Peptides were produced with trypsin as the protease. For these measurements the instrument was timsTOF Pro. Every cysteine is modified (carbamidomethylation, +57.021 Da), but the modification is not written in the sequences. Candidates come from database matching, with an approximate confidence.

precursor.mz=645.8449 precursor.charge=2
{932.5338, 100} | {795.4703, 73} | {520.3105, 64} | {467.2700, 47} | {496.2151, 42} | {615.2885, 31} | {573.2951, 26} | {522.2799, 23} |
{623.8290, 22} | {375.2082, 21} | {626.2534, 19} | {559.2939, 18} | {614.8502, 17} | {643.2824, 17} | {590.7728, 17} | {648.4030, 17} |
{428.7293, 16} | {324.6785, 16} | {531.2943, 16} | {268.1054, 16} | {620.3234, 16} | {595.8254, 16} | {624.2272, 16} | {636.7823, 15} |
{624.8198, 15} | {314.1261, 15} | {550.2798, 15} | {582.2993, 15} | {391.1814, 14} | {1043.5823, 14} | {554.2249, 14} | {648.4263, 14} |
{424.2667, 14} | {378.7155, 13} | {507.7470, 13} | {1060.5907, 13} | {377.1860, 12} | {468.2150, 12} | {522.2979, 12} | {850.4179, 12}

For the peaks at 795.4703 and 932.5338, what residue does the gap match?
The gap amounts to 137.0635; the matching residue is histidine (H) at residue mass 137.0589.

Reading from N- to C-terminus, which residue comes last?
Lysine, i.e. K.

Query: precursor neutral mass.
The expression (m/z − 1.00728) × 2 evaluates to 1289.675 Da.

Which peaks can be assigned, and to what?
377.19: b6-18^2; 468.22: a4; 496.22: b4; 520.31: y4; 522.28: y8-17^2; 615.29: a5; 626.25: b5-17; 643.28: b5; 648.40: y5; 795.47: y6; 850.42: b7-18; 932.53: y7; 1060.59: y8

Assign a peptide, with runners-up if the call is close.
TEQHFKPYLK - 99%

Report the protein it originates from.
Ectonucleotide pyrophosphatase/phosphodiesterase 2 (enpp2, A0A8C7RPN8, Oncorhynchus mykiss), residues 404 to 413.

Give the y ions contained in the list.
y4, y5, y6, y7 and y8.

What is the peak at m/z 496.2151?
The annotation at m/z 496.2151 is b4, which stands for the first 4 residues (TEQH), charge 1+.